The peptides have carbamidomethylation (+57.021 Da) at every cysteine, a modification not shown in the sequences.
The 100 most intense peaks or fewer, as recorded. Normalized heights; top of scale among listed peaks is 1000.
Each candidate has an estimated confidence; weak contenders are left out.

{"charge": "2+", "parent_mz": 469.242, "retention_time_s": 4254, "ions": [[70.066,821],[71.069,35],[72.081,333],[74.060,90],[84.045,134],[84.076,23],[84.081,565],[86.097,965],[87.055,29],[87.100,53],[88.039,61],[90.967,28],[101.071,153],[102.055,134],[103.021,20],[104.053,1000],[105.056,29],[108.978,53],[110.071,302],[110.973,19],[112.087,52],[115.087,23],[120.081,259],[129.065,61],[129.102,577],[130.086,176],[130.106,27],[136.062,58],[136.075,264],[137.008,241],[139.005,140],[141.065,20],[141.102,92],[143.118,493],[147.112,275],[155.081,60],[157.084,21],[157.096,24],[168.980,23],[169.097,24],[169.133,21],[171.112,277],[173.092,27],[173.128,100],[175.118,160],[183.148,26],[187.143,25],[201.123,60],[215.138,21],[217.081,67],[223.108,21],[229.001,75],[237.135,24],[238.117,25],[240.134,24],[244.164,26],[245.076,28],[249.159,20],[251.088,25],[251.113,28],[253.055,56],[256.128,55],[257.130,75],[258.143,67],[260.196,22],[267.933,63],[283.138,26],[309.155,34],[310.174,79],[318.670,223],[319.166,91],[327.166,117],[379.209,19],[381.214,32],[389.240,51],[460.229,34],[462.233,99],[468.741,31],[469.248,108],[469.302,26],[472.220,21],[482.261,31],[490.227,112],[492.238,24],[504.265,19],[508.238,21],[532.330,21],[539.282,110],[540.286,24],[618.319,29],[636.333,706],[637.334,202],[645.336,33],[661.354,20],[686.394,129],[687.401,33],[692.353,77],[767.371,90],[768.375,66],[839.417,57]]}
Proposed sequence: GLMPGTAYK 90%
Modifications: none | Elemental formula: C42H68N10O12S | Intensity explained: 64% | Cleavages seen: 7 of 8 | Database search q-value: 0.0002 | Neutral mass: 936.469 Da | Residues whose order the peaks leave open: G1-L2
Fragment annotation: 70.07 is imm(P), 71.07 is imm(P) M+1, 74.06 is imm(T), 84.08 is imm(K-NH3), 86.10 is imm(L/I), 87.10 is imm(L/I) M+1, 104.05 is imm(M), 105.06 is imm(M) M+1, 129.10 is y1-H2O, 130.09 is y1-NH3, 130.11 is y1-H2O M+1, 136.08 is imm(Y), 143.12 is a2, 147.11 is y1, 155.08 is internal PG, 171.11 is b2, 173.09 is internal TA, 238.12 is internal PGT-H2O, 256.13 is internal PGT, 310.17 is y2, 318.67 is y6^2, 327.17 is internal PGTA, 381.21 is y3, 482.26 is y4, 490.23 is internal PGTAY, 539.28 is y5, 540.29 is y5 M+1, 618.32 is y6-H2O, 636.33 is y6, 637.33 is y6 M+1, 767.37 is y7, 768.38 is y7 M+1

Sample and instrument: Species listed for the study: Macaca mulatta and Rattus norvegicus. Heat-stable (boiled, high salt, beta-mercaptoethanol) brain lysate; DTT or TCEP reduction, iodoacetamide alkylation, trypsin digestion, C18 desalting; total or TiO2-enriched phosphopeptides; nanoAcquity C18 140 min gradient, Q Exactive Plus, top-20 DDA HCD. The sample: material: dorsolateral prefrontal cortex; time: 15.5 years of age; age group: young; extract: heat-stable fraction, total lysate (unenriched). Protease: trypsin.